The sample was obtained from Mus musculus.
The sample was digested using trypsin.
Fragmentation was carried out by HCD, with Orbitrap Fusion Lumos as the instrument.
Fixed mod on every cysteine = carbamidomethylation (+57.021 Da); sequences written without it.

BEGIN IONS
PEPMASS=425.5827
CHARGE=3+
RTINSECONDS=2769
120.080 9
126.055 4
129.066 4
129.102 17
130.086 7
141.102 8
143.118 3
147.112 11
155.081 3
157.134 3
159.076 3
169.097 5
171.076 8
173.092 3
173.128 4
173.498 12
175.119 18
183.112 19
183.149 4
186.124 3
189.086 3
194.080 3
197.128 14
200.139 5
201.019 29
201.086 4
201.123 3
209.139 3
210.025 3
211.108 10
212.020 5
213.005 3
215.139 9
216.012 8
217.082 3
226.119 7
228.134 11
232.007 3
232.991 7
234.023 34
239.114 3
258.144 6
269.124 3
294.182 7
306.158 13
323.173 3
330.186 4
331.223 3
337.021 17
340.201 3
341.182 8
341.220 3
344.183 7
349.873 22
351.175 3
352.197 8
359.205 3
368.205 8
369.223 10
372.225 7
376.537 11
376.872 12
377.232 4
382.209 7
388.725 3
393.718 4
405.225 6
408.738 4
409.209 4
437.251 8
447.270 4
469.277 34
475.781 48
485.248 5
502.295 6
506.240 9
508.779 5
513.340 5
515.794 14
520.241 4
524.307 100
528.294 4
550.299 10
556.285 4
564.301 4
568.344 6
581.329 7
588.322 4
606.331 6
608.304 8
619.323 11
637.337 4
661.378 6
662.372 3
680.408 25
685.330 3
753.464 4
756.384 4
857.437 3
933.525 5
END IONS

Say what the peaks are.
524.307 y_10(2+)
475.781 y_9(2+)
680.408 y_6
349.873 y_10(3+)
175.119 y_1
515.794 y_10-NH3(2+)
228.134 b_2
369.223 y_3
211.108 b_2-NH3
352.197 y_3-NH3
368.205 internal-PGGR
581.329 y_11(2+)
382.209 b_4
933.525 y_9-NH3
200.139 a_2
447.270 y_8(2+)
269.124 internal-NPG

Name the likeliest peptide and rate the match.
1. LNPGGRPITPPR, 0.99